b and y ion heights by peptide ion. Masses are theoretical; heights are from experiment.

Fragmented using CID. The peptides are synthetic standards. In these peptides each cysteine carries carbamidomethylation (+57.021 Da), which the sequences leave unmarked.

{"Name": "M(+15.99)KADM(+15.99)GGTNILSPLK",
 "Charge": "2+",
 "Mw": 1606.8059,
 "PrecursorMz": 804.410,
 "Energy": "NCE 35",
 "peaks": {"260.197": [0.10, "y2"],"276.138": [0.23, "b2"],"347.175": [0.17, "b3"],"357.250": [0.96, "y3"],"362.144": [0.06, "b7++"],"443.274": [0.15, "y8++"],"444.282": [1.00, "y4"],"462.202": [0.57, "b4"],"471.785": [0.23, "y9++"],"500.295": [0.14, "y10++"],"526.231": [0.15, "b10++"],"557.366": [0.53, "y5"],"582.773": [0.30, "b11++"],"609.237": [0.32, "b5"],"626.289": [0.41, "b12++"],"631.326": [0.21, "y12++"],"666.259": [0.13, "b6"],"670.450": [0.23, "y6"],"674.815": [0.36, "b13++"],"723.280": [0.41, "b7"],"731.357": [0.78, "b14++"],"784.493": [0.70, "y7"],"824.328": [0.14, "b8"],"885.540": [0.18, "y8"],"938.371": [0.16, "b9"],"942.562": [0.28, "y9"],"999.583": [0.83, "y10"],"1051.455": [0.24, "b10"],"1146.619": [0.76, "y11"],"1164.539": [0.51, "b11"],"1251.571": [0.66, "b12"],"1261.646": [0.57, "y12"],"1332.683": [0.71, "y13"],"1348.624": [0.11, "b13"],"1460.778": [0.02, "y14"],"1461.708": [0.24, "b14"]}}

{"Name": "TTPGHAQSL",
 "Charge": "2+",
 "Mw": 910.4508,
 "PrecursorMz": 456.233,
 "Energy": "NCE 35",
 "peaks": {"132.102": [0.01, "y1"],"203.103": [0.29, "b2"],"219.134": [0.05, "y2"],"278.148": [0.01, "y5++"],"283.140": [0.01, "b6++"],"306.659": [0.01, "y6++"],"347.169": [0.03, "b7++"],"347.193": [0.03, "y3"],"355.185": [1.00, "y7++"],"390.685": [0.03, "b8++"],"405.709": [0.01, "y8++"],"418.230": [0.02, "y4"],"494.236": [0.01, "b5"],"555.289": [0.01, "y5"],"565.273": [0.01, "b6"],"612.310": [0.01, "y6"],"693.331": [0.06, "b7"],"709.363": [0.89, "y7"],"780.363": [0.01, "b8"],"810.410": [0.01, "y8"]}}

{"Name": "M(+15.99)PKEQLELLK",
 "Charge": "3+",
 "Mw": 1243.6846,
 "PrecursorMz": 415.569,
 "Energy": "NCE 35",
 "peaks": {"147.113": [0.12, "y1"],"187.099": [0.02, "b3++"],"187.144": [0.02, "y3++"],"245.095": [0.02, "b2"],"251.620": [0.04, "b4++"],"251.665": [0.04, "y4++"],"260.197": [0.13, "y2"],"308.207": [0.09, "y5++"],"315.649": [0.05, "b5++"],"372.191": [0.18, "b6++"],"372.237": [0.18, "y6++"],"373.190": [0.67, "b3"],"373.281": [0.67, "y3"],"436.713": [0.11, "b7++"],"436.758": [0.11, "y7++"],"493.255": [0.17, "b8++"],"500.806": [0.12, "y8++"],"502.233": [0.79, "b4"],"502.324": [0.79, "y4"],"549.332": [1.00, "y9++"],"549.797": [1.00, "b9++"],"615.408": [0.20, "y5"],"630.292": [0.12, "b5"],"743.376": [0.04, "b6"],"743.466": [0.04, "y6"],"872.418": [0.04, "b7"],"872.509": [0.04, "y7"],"985.502": [0.03, "b8"],"1000.604": [0.01, "y8"]}}

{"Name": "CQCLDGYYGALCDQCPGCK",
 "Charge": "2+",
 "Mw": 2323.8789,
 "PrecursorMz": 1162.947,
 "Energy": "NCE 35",
 "peaks": {"364.165": [0.01, "y3"],"449.127": [0.05, "b3"],"461.218": [0.40, "y4"],"562.211": [0.04, "b4"],"569.228": [0.01, "y9++"],"604.746": [0.01, "y10++"],"621.248": [0.17, "y5"],"633.257": [0.01, "y11++"],"677.238": [0.22, "b5"],"734.260": [0.02, "b6"],"749.307": [0.12, "y6"],"796.321": [0.03, "y13++"],"824.831": [0.02, "y14++"],"864.334": [0.27, "y7"],"882.345": [0.04, "y15++"],"897.323": [0.19, "b7"],"938.887": [0.01, "y16++"],"1018.902": [0.16, "y17++"],"1024.365": [0.59, "y8"],"1060.386": [0.26, "b8"],"1082.931": [0.03, "y18++"],"1117.408": [0.13, "b9"],"1137.449": [0.66, "y9"],"1188.445": [0.17, "b10"],"1208.486": [0.19, "y10"],"1265.507": [1.00, "y11"],"1301.529": [0.24, "b11"],"1428.570": [0.81, "y12"],"1461.560": [0.09, "b12"],"1576.587": [0.11, "b13"],"1591.634": [0.08, "y13"],"1648.655": [0.55, "y14"],"1704.645": [0.09, "b14"],"1763.682": [0.19, "y15"],"1864.676": [0.20, "b15"],"1876.766": [0.04, "y16"],"1961.729": [0.01, "b16"]}}

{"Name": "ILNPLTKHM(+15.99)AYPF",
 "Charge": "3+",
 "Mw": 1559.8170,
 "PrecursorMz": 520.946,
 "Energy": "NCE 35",
 "peaks": {"166.086": [0.02, "y1"],"227.175": [0.08, "b2"],"263.139": [0.15, "y2"],"341.218": [0.04, "b3"],"391.171": [0.01, "y6++"],"426.202": [0.01, "y3"],"438.271": [0.02, "b4"],"455.218": [0.01, "y7++"],"459.282": [0.01, "b8++"],"497.239": [0.01, "y4"],"505.742": [0.08, "y8++"],"532.800": [0.01, "b9++"],"551.355": [0.01, "b5"],"562.284": [0.01, "y9++"],"568.318": [0.03, "b10++"],"610.810": [0.19, "y10++"],"644.275": [0.01, "y5"],"649.850": [0.59, "b11++"],"652.403": [0.01, "b6"],"667.832": [1.00, "y11++"],"698.376": [0.04, "b12++"],"724.374": [0.20, "y12++"],"780.498": [0.01, "b7"],"781.334": [0.01, "y6"],"909.429": [0.01, "y7"],"917.557": [0.01, "b8"],"1010.476": [0.01, "y8"],"1123.560": [0.01, "y9"],"1220.613": [0.01, "y10"]}}

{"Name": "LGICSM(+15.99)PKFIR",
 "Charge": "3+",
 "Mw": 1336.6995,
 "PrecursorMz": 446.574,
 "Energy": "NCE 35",
 "peaks": {"144.605": [0.01, "y2++"],"171.113": [0.04, "b2"],"175.119": [0.01, "y1"],"218.139": [0.01, "y3++"],"282.187": [0.01, "y4++"],"284.197": [0.02, "b3"],"288.203": [0.01, "y2"],"330.713": [0.03, "y5++"],"404.231": [0.02, "y6++"],"435.271": [0.04, "y3"],"452.225": [0.01, "b8++"],"525.759": [0.01, "b9++"],"527.762": [0.47, "y8++"],"531.260": [0.01, "b5"],"563.366": [0.01, "y4"],"582.301": [0.01, "b10++"],"584.304": [0.44, "y9++"],"612.815": [1.00, "y10++"],"660.419": [0.04, "y5"],"678.295": [0.01, "b6"],"807.455": [0.01, "y6"],"894.487": [0.01, "y7"],"1050.511": [0.01, "b9"],"1054.517": [0.01, "y8"]}}